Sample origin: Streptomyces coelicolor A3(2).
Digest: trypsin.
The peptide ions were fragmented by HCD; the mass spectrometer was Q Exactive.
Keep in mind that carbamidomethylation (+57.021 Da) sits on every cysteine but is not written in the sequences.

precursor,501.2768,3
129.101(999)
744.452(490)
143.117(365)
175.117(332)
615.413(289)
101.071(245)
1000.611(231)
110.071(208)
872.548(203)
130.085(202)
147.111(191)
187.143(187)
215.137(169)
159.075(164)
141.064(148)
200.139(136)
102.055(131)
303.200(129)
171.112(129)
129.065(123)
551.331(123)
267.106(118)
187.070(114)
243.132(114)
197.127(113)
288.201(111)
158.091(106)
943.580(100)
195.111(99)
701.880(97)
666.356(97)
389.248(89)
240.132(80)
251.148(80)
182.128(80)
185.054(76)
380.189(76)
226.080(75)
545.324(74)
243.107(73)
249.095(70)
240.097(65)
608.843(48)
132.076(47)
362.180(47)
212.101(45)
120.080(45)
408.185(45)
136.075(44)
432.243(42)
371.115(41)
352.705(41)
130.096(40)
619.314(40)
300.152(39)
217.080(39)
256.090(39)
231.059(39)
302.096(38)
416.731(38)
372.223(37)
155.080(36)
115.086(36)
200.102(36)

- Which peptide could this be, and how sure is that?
  VADN[Deamidated]TGAKEILTIR - 99%

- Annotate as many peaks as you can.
  y1 at 175.117; y2 at 288.201; y3 at 389.248; y5 at 615.413; y6 at 744.452; y7 at 872.548; y8 at 943.580; y9 at 1000.611; y10(2+) at 551.331; y11(2+) at 608.843; y12(2+) at 666.356; y13(2+) at 701.880; b2 at 171.112; y1-17 at 158.091; y3-17 at 372.223; a2 at 143.117; int ADN[Deamidated] at 302.096; imm E at 102.055

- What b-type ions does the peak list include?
  b2.